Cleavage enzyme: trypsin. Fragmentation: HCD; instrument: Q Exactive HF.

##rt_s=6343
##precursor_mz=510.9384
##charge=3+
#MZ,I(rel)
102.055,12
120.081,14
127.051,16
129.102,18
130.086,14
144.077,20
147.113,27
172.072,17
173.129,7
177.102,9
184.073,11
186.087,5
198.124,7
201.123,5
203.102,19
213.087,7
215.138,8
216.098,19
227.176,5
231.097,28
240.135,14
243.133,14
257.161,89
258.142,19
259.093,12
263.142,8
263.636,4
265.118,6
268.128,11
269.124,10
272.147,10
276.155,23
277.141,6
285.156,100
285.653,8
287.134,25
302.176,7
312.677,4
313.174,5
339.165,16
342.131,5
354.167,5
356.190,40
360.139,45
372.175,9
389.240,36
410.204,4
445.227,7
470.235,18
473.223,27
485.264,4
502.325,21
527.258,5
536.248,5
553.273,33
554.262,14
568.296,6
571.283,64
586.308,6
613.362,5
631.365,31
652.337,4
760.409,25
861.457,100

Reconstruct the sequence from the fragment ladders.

A precursor at m/z 510.9384 with charge 3+ means a neutral mass of 1529.793 Da.

y series from the C-terminal end, starting value H2O + H+ (19.018):
y1 147.113: +128.095 = K
y2 276.155: +129.042 = E
y3 389.240: +113.085 = L/I
y4 502.325: +113.085 = L/I
y5 631.365: +129.040 = E
y6 760.409: +129.044 = E
y7 861.457: +101.048 = T
Last y ion to whole peptide (MH+): 669.34 = a gap (residues unknown)

Take a proton (1.007) as the start and read the b series from the N-terminus:
b1 172.072: +171.065 = N with the terminal +57.02
b2 285.156: +113.084 = L/I
b3 356.190: +71.034 = A
b4 470.235: +114.045 = N
b5 571.283: +101.048 = T

Across the two ladders, b 571.283 to the complement of y 861.457: 99.07 = V

It matches [Carbamidomethyl]-NLANTVTEEILEK, which is 1529.794 Da by calculation. The steps do not tell L from I, so the letters chosen there are not shown by the ladders.

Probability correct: 0.90
Assigned peaks:
- y(7), 861.46
- b(2), 285.16
- a(2), 257.16
- b(5), 571.28
- int. TEE, 360.14
- b(3), 356.19
- y(3), 389.24
- b(5)-H2O, 553.27
- y(5), 631.37
- int. TE, 231.10
- y(1), 147.11
- int. TEEI, 473.22
- y(6), 760.41
- int. ANT, 287.13
- y(2), 276.16
- y(4), 502.33
- a(1), 144.08
- int. TE-CO, 203.10
- y(2)-H2O, 258.14
- int. NT, 216.10
- y(1)-H2O, 129.10
- b(4), 470.24
- b(1), 172.07
- b(3)-NH3, 339.17
- int. EI, 243.13
- b(5)-NH3, 554.26
- y(1)-NH3, 130.09
- int. EE, 259.09
- E immonium, 102.06
- b(2)-NH3, 268.13
- int. ANT-H2O, 269.12
- int. EEI, 372.18
- int. EI-CO, 215.14
- int. TV-CO, 173.13
- int. TE-H2O, 213.09
- int. AN, 186.09
- y(5)-H2O, 613.36
- int. TEE-H2O, 342.13
- int. EEI-H2O, 354.17
- int. TV, 201.12
- int. IL, 227.18
- b(6)-H2O, 652.34
- int. EEIL, 485.26